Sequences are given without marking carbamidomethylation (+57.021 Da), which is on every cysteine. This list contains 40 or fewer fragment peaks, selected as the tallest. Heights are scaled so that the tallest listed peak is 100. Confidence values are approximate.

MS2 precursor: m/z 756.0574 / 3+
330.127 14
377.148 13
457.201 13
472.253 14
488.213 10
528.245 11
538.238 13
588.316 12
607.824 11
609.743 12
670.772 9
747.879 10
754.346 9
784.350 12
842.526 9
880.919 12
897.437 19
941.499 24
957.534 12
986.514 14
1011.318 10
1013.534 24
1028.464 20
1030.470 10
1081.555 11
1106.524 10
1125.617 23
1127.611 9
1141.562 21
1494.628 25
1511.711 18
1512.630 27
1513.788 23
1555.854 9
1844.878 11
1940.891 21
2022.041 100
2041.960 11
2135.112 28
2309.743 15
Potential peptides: {"MITESTHVEILADGQMLHIK": 0.90}
Mass error: +0.3 ppm; Share of listed intensity explained: 32%; Cleavages seen: 5 of 19; Order not fixed by the main ion series: T3-E9, L11-A12, D13-K20
Marked peaks:
| m/z | ion |
|---|---|
| 941.499 | y(8) |
| 1028.464 | b(9) |
| 1125.617 | y(10) |
| 1141.562 | b(10) |
| 2022.041 | y(18) |
| 2135.112 | y(19) |

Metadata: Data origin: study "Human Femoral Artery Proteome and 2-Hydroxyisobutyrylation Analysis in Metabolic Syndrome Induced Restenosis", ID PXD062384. Source organism: Homo sapiens. Proteins were subjected to digestion with trypsin. The peptides were measured on timsTOF Pro. Charge deconvolution was applied to those fragments whose charge was readable.